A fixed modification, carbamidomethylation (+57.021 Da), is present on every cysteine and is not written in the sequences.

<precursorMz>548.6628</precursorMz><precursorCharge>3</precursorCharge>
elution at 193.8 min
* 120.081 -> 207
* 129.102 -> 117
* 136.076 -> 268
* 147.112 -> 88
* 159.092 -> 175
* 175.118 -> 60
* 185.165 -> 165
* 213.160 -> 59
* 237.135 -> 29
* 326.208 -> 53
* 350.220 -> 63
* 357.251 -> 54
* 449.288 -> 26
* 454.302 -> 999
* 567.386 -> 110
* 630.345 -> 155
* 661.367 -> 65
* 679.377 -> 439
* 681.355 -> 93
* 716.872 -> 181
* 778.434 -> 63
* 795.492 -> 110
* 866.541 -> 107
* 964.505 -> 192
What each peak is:
m/z 147.112: y1
m/z 357.251: y3
m/z 454.302: y4
m/z 567.386: y5
m/z 795.492: y7
m/z 866.541: y8
m/z 237.135: b2
m/z 350.220: b3
m/z 449.288: b4
m/z 679.377: b6
m/z 778.434: b7
m/z 964.505: b9
m/z 129.102: y1-H2O
m/z 661.367: b6-H2O
m/z 185.165: VI-CO internal
m/z 213.160: VI internal
ID: HVIVTEVADLLPPLK
Estimated confidence: 99%
Could also be: n/a
Modifications: none
Elemental formula: C77H130N18O21
Theoretical neutral mass: 1642.9658 Da
Mass error: +0.5 ppm
Intensity explained: 69%
Bond coverage: 11 of 14
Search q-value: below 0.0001
Organism: Pseudomonas putida
Neutral mass: 1642.967 Da

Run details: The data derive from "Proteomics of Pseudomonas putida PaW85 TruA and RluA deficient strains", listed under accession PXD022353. The sample under study is from Pseudomonas putida KT2440. Recorded for this sample: strain: PaW85 (KT2440 isogenic); material: whole cells; genotype: wild type; medium: M9 glucose + casamino acids; time: mid-log phase. Enzyme used for proteolysis: trypsin. Acquired on LTQ Orbitrap XL.